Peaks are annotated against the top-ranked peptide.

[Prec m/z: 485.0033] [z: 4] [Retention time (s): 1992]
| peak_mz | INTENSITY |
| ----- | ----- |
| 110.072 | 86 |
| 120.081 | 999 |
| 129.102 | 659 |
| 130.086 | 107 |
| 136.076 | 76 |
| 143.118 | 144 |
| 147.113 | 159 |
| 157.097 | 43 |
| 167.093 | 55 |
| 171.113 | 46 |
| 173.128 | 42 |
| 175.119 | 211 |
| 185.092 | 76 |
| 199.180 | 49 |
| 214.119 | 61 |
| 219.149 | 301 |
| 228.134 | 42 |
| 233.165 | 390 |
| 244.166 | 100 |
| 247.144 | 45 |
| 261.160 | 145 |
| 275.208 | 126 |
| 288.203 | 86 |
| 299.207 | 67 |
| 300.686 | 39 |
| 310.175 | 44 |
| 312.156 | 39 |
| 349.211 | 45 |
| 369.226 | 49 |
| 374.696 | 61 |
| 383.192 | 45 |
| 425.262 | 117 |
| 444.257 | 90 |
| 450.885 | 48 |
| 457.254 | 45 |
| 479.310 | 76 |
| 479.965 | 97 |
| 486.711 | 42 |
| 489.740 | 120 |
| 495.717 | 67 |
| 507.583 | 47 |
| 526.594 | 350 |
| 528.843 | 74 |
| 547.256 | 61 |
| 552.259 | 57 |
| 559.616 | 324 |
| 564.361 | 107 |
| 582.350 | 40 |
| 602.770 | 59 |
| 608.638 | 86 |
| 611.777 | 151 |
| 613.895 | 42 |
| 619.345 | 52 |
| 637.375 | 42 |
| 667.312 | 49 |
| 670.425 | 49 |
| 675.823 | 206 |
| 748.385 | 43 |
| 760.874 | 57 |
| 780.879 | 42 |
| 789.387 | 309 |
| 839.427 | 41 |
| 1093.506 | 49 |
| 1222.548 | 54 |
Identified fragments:
mz,ion
175.119,y1
288.203,y2
425.262,y3
619.345,y4
310.175,y4(2+)
748.385,y5
374.696,y5(2+)
489.740,y7(2+)
1093.506,y8
547.256,y8(2+)
1222.548,y9
611.777,y9(2+)
675.823,y10(2+)
450.885,y10(3+)
760.874,y12(2+)
507.583,y12(3+)
789.387,y13(2+)
526.594,y13(3+)
559.616,y14(3+)
608.638,y15(3+)
261.160,b2
602.770,y9-18(2+)
667.312,y10-17(2+)
780.879,y13-17(2+)
233.165,a2
129.102,internal-VG-28
143.118,internal-GI-28
157.097,internal-VG
171.113,internal-GI
214.119,internal-VGG
219.149,internal-FV-28
228.134,internal-GGI
247.144,internal-FV
299.207,internal-GIK
110.072,imm. H
120.081,imm. F
Proposed peptides: {"IFVGGIKEDTEEH(+57.02)HLR": "45%", "LFVGGIKEDTEEH(+57.02)HLR": "45%"}
The I/L forms fit the peaks equally well.
Precursor neutral mass: 1935.984 Da

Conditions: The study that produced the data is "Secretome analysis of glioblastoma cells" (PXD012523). Derived from Homo sapiens. Sample conditions: strain: LN308 glioblastoma cell line; material: conditioned medium (secretome); medium: serum-free DMEM; extract: ethanol-precipitated proteins, tryptic digest. The protease here was trypsin. Tandem mass spectra were obtained on Q Exactive by means of HCD fragmentation.